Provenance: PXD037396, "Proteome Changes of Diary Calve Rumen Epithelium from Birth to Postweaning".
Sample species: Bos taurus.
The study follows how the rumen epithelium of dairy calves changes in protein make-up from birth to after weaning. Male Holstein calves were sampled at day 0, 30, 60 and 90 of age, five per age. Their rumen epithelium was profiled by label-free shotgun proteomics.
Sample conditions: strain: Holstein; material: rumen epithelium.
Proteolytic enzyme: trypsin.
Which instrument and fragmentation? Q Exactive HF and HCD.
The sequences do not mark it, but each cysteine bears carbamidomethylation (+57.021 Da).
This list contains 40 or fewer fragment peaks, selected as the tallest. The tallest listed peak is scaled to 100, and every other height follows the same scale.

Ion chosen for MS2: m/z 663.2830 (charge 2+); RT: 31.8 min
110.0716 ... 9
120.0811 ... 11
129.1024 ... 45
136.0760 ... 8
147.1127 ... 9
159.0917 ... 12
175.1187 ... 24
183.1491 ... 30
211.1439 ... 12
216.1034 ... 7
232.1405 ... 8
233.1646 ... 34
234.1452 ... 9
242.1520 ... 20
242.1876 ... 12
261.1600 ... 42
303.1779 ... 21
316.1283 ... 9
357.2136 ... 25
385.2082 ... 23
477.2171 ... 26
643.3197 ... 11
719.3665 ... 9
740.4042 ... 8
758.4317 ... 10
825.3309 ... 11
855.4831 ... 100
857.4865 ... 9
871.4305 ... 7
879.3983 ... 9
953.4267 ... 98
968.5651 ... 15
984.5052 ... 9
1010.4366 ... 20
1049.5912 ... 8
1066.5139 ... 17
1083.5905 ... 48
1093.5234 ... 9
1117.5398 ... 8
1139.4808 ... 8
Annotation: 175.1187 y1, 303.1779 y2, 1010.4366 y8, 159.0917 immonium W, 316.1283 b2, 879.3983 y7, 719.3665 y6, 1139.4808 y9
Best hit: WEMCTSIDQR (0.90)
Modifications: only the fixed ones
Precursor error: -1.9 ppm
Backbone bonds with an ion: 6 of 9
Species: Bos taurus
Residues the ladder does not order: T5-D8